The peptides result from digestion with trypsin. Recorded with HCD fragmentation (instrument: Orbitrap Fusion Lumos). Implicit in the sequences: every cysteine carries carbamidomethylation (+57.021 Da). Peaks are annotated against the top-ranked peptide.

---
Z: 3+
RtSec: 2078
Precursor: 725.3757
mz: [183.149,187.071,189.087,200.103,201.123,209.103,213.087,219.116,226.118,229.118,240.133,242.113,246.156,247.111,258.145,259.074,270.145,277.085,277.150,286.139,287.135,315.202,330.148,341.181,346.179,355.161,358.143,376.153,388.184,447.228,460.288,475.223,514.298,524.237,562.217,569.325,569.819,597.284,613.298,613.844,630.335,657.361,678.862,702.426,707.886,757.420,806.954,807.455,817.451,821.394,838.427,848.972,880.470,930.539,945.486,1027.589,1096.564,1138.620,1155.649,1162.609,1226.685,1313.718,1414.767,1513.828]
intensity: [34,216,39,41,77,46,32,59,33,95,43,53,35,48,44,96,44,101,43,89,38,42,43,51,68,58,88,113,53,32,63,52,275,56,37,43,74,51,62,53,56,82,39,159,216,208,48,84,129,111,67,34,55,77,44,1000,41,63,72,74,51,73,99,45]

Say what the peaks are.
- 187.071: b2
- 189.087: TS internal
- 200.103: AQ internal
- 201.123: VT internal
- 219.116: M(ox)V-CO internal
- 226.118: QP internal
- 229.118: EV internal
- 246.156: y2
- 247.111: M(ox)V internal
- 258.145: a3
- 259.074: EM(ox)-H2O internal
- 277.085: EM(ox) internal
- 286.139: b3
- 287.135: SAQ internal
- 346.179: M(ox)VV internal
- 358.143: VEM(ox)-H2O internal
- 376.153: VEM(ox) internal
- 388.184: TSAQ internal
- 447.228: M(ox)VVT internal
- 460.288: y4
- 475.223: VEM(ox)V internal
- 514.298: y9 2+
- 562.217: b5
- 569.325: y10-H2O 2+
- 569.819: y10-NH3 2+
- 597.284: b6-CH4SO
- 613.844: y11 2+
- 630.335: y17 3+
- 657.361: y12 2+
- 702.426: y6
- 707.886: y13 2+
- 757.420: y14 2+
- 806.954: y15 2+
- 807.455: y15 2+ 13C
- 817.451: y7
- 880.470: y16 2+
- 930.539: y8
- 1027.589: y9
- 1138.620: y10-NH3
- 1155.649: y10
- 1226.685: y11
- 1313.718: y12
- 1414.767: y13
- 1513.828: y14

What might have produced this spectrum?
- GEVEM(ox)VVTSAQPLDNKTLAR - 99%